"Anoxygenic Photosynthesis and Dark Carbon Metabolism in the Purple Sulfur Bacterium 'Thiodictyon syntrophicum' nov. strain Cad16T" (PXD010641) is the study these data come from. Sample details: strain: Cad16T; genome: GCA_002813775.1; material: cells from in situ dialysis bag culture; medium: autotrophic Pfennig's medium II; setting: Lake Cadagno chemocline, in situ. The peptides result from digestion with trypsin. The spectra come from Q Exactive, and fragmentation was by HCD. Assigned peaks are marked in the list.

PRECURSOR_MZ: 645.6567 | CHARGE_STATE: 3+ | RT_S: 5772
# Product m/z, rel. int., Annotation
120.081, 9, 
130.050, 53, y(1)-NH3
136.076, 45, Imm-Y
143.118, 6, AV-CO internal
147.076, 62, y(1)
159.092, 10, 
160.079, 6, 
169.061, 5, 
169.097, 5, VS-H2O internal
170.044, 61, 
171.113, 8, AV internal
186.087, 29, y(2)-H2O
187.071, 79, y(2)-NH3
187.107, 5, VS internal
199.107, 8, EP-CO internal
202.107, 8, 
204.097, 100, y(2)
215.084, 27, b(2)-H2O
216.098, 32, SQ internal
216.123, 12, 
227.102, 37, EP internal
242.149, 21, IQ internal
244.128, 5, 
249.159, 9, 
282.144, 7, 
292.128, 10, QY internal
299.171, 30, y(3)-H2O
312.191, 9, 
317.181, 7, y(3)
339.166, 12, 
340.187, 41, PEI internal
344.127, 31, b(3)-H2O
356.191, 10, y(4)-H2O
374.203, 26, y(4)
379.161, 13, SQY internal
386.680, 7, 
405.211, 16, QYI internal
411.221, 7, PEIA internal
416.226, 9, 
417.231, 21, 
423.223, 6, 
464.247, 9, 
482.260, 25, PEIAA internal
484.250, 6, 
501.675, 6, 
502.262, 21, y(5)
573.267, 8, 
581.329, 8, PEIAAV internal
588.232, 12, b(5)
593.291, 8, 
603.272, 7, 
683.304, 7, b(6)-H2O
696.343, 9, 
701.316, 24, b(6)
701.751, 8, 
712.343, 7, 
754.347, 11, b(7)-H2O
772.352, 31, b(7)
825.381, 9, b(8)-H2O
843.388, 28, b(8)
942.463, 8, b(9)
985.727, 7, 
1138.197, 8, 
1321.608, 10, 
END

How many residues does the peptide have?
18 residues long.

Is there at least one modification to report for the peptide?
No, there is none to report.

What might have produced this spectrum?
MTEPEIAAVSQYIQGLGQ
Assignment confidence: 0.99